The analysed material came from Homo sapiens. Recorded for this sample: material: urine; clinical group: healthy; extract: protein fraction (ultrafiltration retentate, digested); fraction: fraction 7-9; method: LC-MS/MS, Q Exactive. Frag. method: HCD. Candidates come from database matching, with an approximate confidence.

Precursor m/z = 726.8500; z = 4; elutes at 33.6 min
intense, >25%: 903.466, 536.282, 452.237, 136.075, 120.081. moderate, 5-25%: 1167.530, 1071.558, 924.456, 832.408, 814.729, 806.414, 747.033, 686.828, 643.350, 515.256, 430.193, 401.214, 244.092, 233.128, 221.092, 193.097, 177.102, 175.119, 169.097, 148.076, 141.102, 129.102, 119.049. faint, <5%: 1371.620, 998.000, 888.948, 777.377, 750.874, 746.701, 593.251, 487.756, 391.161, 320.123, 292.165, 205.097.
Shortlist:
1. (ac)-TRYGFDQFALYKEGDPAPYKNPER - strong
Elemental formula: C133H190N34O40 | Theoretical neutral mass: 2903.3879 Da | Error: -5.8 ppm | Explained intensity: 87% | Cleavages seen: 15 of 23 | Protein: Platelet glycoprotein VI (GP6, Q9HCN6) | Observed mass: 2903.371 Da | Order not fixed by the main ion series: T1-Y3, G4-F5, D6-Q7, F8-A9, E13-D15, P22-E23
Assigned peaks: 120.081 = imm(F) | 136.075 = imm(Y) | 141.102 = int. PA-CO | 169.097 = int. PA | 175.119 = y1 | 177.102 = int. GF-CO | 193.097 = int. YG-CO | 205.097 = int. GF | 221.092 = int. YG | 244.092 = int. DQ | 292.165 = int. YK | 320.123 = int. GFD | 391.161 = int. FDQ | 401.214 = y3 | 430.193 = int. KEGD | 452.237 = y7 2+ | 487.756 = y8 2+ | 515.256 = y4 | 536.282 = y9 2+ | 643.350 = y5 | 686.828 = y12 2+ | 746.701 = y19 3+ | 747.033 = y19 3+ isotope | 750.874 = y13 2+ | 806.414 = y6 | 814.729 = y21 3+ | 832.408 = y14 2+ | 888.948 = y15 2+ | 903.466 = y7 | 998.000 = y17 2+ | 1071.558 = y9